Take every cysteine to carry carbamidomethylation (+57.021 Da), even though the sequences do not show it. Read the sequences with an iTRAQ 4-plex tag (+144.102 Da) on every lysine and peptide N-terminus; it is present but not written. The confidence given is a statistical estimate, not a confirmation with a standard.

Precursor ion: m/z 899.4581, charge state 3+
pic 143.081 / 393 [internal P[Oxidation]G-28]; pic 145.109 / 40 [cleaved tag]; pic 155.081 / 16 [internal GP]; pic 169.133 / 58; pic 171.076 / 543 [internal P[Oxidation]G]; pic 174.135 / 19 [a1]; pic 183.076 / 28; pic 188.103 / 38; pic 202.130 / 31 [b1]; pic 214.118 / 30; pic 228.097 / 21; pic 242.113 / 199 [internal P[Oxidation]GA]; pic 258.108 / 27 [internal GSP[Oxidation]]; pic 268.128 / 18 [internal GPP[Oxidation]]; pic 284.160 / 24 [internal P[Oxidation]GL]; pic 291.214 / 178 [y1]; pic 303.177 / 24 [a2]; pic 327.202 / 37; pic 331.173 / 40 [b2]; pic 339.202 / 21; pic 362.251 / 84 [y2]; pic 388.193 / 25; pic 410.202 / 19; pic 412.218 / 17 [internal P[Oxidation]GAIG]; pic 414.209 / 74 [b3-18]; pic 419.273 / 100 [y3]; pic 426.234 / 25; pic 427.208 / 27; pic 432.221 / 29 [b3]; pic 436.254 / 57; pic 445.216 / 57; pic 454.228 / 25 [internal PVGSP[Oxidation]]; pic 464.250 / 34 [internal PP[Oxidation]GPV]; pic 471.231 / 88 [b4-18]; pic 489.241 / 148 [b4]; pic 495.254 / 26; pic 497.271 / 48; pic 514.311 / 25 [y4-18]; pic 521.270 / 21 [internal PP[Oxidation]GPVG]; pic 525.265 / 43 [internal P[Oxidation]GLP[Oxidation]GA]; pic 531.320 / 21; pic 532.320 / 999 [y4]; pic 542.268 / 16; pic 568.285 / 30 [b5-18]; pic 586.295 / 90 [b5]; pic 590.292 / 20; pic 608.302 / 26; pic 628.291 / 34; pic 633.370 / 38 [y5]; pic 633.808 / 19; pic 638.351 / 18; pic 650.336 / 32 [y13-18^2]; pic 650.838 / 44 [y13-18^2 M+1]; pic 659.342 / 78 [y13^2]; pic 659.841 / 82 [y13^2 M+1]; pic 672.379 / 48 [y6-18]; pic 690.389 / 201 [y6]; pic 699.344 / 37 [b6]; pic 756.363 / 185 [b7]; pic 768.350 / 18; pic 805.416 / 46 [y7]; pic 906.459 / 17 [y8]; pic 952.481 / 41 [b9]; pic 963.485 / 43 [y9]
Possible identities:
  GETGPP[Oxidation]GPVGSP[Oxidation]GLP[Oxidation]GAIGTDGTP[Oxidation]GAK (likely)
Measured neutral mass: 2695.352 Da

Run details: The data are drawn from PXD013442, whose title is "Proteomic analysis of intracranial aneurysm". The sample is from Homo sapiens. Conditions of this sample: material: brain vessel tissue; groups in itraq mix: control and three intracranial aneurysm subgroups (pooled). The digest was prepared with trypsin. The instrument in this experiment was LTQ Orbitrap; ions were fragmented by HCD.